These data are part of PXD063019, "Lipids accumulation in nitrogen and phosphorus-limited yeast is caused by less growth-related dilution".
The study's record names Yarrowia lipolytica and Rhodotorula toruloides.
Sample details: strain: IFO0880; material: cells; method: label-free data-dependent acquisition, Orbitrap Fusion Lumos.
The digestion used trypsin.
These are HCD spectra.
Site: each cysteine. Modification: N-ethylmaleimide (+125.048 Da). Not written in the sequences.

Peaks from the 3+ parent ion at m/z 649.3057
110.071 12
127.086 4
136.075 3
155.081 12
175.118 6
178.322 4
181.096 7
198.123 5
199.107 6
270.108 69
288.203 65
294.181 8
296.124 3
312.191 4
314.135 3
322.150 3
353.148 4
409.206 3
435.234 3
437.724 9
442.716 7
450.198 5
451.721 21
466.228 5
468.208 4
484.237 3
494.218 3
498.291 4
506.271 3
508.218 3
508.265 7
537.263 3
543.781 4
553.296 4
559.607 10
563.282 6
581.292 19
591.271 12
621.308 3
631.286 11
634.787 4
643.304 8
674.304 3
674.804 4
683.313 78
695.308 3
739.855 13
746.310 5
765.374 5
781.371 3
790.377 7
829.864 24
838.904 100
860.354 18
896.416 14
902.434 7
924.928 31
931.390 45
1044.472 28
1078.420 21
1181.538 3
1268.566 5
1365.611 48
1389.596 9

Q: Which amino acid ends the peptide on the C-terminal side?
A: Residue: arginine (R).

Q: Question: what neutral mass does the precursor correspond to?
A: Result 1944.895 Da; calc: (m/z − 1.00728) × 3.

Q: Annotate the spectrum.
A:
mz,ion
175.118,y1 +R
288.203,y2 +I
631.286,y4 +CD
746.310,y5 +D
860.354,y6 +N
931.390,y7 +A
1044.472,y8 +L
1181.538,y9 +H
591.271,y9²⁺
1268.566,y10 +S
634.787,y10²⁺
1365.611,y11 +P
683.313,y11²⁺
739.855,y12²⁺ +I
790.377,y13²⁺ +T
838.904,y14²⁺ +P
559.607,y14³⁺
896.416,y15²⁺ +D
924.928,y16²⁺ +G
155.081,b2 +PG
270.108,b3 +D
468.208,b5 +PT
581.292,b6 +I
765.374,b8 +PS
902.434,b9 +H
451.721,b9²⁺
508.265,b10²⁺ +L
543.781,b11²⁺ +A
829.864,b15²⁺
674.304,y11-H2O²⁺
674.804,y11-NH3²⁺
781.371,y13-H2O²⁺
450.198,b5-H2O
563.282,b6-H2O
442.716,b9-H2O²⁺
127.086,a2
553.296,a6
643.304,precursor-H2O³⁺
181.096,internal PT-H2O
199.107,internal PT
294.181,internal PTI-H2O
296.124,internal DPT-H2O
312.191,internal PTI
314.135,internal DPT
322.150,internal PSH
435.234,internal IPSH
506.271,internal PSHLA
110.071,Imm-H

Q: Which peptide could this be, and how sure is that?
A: PGDPTIPSHLANDCDIR
Estimated confidence: 99%
Competing matches: none close